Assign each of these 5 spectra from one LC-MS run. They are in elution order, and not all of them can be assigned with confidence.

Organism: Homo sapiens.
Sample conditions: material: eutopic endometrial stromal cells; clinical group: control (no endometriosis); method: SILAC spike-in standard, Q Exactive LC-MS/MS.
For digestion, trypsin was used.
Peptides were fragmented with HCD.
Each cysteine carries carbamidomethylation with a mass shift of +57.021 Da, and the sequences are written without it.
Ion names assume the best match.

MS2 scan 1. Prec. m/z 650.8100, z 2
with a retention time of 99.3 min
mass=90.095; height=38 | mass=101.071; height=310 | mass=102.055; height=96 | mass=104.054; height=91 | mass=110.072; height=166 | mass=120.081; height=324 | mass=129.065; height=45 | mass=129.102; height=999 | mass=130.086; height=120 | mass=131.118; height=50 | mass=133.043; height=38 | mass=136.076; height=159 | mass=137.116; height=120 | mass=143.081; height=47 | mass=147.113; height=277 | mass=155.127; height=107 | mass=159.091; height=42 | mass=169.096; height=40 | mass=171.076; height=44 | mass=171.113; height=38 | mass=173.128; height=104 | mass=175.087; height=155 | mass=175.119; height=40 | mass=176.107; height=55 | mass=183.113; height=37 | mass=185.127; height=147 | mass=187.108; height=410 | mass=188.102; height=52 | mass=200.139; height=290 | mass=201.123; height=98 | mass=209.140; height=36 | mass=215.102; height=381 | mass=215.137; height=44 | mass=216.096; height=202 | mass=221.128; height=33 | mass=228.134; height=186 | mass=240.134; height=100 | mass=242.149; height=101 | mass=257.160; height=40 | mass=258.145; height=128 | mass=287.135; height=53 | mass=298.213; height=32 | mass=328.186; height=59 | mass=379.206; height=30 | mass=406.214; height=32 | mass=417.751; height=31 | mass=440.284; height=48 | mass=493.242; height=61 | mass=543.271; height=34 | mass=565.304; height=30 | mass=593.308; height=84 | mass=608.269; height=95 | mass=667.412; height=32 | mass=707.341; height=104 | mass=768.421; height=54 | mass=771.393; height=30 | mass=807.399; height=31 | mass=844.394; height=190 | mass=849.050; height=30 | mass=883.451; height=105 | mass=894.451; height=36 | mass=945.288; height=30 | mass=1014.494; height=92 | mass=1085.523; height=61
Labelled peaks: 147.113 y1 | 406.214 y3 | 493.242 y4 | 608.269 y5 | 707.341 y6 | 844.394 y7 | 1085.523 y9 | 543.271 y9++ | 215.102 b2 | 328.186 b3 | 593.308 b5 | 807.399 b7 | 129.102 y1-H2O | 130.086 y1-NH3 | 257.160 y2-H2O | 258.145 y2-NH3 | 187.108 a2 | 379.206 int LQH | 101.071 Imm-Q | 104.054 Imm-M | 110.072 Imm-H
Putative peptide: DVLQHVDSMQK isolated at M+1
Confidence: 0.90

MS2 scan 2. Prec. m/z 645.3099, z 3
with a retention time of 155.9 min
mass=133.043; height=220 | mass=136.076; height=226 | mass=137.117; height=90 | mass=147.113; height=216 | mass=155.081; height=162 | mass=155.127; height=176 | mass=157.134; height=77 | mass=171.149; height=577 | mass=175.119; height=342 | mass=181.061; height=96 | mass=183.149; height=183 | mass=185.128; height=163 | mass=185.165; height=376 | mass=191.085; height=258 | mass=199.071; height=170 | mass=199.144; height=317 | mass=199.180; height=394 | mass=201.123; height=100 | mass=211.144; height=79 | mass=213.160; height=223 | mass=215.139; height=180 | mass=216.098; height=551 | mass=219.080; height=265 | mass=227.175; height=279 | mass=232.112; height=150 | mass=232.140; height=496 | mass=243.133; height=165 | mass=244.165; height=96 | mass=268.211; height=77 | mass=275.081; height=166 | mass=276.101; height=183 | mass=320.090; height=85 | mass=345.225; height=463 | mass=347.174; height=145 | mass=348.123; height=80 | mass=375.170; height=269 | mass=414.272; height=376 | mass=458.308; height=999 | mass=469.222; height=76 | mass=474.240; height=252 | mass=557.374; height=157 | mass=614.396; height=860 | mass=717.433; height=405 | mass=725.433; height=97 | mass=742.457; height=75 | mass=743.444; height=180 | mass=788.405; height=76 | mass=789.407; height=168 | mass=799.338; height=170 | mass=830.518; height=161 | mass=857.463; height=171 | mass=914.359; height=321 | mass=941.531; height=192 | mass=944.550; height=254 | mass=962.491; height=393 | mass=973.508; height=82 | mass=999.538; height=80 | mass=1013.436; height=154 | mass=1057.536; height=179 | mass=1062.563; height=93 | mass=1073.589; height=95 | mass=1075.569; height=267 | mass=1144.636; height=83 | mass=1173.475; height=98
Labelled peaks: 175.119 y1 | 232.140 y2 | 345.225 y3 | 458.308 y4 | 557.374 y5 | 614.396 y6 | 743.444 y7 | 973.508 y9 | 199.144 b2 | 474.240 b5 | 1173.475 b11-H2O | 171.149 a2 | 276.101 int SGM | 375.170 int VSGM | 133.043 Imm-C(cam)
Putative peptide: VVSGMVNCNDDQ[+0.9840]GVLLGR
Confidence: 0.45
Alternative assignments: VVSGMVN[+0.9840]CNDDQGVLLGR (0.25); VVSGMVNCN[+0.9840]DDQGVLLGR (0.20)

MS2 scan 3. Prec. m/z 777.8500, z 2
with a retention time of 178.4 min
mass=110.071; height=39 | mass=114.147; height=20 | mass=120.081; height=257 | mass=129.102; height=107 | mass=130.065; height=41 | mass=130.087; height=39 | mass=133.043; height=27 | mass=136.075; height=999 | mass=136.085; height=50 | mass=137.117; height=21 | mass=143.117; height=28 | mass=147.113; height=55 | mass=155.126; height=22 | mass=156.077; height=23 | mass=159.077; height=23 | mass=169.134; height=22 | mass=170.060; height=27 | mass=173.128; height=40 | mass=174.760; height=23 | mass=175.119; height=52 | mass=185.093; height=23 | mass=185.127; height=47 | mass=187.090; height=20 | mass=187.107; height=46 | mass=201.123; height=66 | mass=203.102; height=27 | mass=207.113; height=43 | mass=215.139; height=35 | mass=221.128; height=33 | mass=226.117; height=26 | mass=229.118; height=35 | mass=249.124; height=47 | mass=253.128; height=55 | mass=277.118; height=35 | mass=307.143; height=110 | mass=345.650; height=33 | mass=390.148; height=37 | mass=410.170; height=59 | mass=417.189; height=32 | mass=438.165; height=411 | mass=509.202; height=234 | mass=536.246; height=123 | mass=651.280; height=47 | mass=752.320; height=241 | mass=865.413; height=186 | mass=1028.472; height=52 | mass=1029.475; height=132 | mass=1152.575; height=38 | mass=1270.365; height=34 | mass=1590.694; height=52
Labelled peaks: 147.113 y1 | 307.143 y2 | 536.246 y4 | 651.280 y5 | 752.320 y6 | 865.413 y7 | 1028.472 y8 | 129.102 y1-H2O | 130.087 y1-NH3 | 417.189 y3-H2O | 438.165 b3-NH3 | 509.202 b4-NH3 | 215.139 int LT | 133.043 Imm-C(cam) | 136.075 Imm-Y | 1029.475 y8 iso1
Putative peptide: QYYAYLTDTQCK isolated at M+1
Confidence: 0.90

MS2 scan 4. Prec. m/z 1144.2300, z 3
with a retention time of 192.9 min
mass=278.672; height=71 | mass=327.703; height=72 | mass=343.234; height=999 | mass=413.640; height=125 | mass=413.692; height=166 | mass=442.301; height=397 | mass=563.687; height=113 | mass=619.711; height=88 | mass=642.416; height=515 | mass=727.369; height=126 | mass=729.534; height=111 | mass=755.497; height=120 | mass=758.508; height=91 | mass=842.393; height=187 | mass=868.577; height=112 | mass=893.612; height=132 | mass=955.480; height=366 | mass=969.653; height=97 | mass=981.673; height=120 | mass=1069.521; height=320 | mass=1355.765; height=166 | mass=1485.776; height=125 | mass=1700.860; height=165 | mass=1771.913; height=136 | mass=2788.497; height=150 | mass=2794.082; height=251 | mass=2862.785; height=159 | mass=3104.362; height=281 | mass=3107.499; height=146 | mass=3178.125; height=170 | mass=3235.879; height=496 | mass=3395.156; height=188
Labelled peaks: 343.234 y3 | 442.301 y4 | 642.416 y6 | 755.497 y7 | 868.577 y8 | 981.673 y9 | 1355.765 y13 | 1700.860 y16 | 1771.913 y17 | 727.369 b6 | 842.393 b7 | 955.480 b8 | 1069.521 b9
Putative peptide: RAEQIEDINN[+0.9840]TGTESASEEGDDSLLITVVPVK
Confidence: 0.45
Alternative assignments: RAEQIEDINNTGTESASEEGDDSLLITVVPVK isolated at M+1 (0.40)

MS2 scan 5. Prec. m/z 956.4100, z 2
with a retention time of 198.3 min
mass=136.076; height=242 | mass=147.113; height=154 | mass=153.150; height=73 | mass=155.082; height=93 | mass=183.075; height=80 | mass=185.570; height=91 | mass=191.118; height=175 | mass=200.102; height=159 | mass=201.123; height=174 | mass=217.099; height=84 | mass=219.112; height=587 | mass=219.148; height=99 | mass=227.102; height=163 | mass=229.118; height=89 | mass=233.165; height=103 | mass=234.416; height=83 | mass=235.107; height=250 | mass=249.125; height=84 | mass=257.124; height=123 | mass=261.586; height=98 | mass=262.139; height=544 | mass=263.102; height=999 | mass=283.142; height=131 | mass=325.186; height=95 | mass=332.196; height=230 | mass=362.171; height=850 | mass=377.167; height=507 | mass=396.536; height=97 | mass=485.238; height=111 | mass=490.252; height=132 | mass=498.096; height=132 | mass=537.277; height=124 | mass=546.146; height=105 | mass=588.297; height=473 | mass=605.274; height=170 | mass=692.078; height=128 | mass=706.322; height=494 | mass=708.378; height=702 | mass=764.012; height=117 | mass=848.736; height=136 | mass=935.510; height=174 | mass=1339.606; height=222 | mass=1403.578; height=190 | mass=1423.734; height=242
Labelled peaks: 147.113 y1 | 262.139 y2 | 377.167 y3 | 490.252 y4 | 605.274 y5 | 706.322 y6 | 1403.578 y11 | 263.102 b2 | 362.171 b3 | 235.107 a2 | 201.123 int DI-CO | 229.118 int DI | 136.076 Imm-Y
Putative peptide: FDVFYCM[+15.9949]NITDIDDK
Confidence: 0.99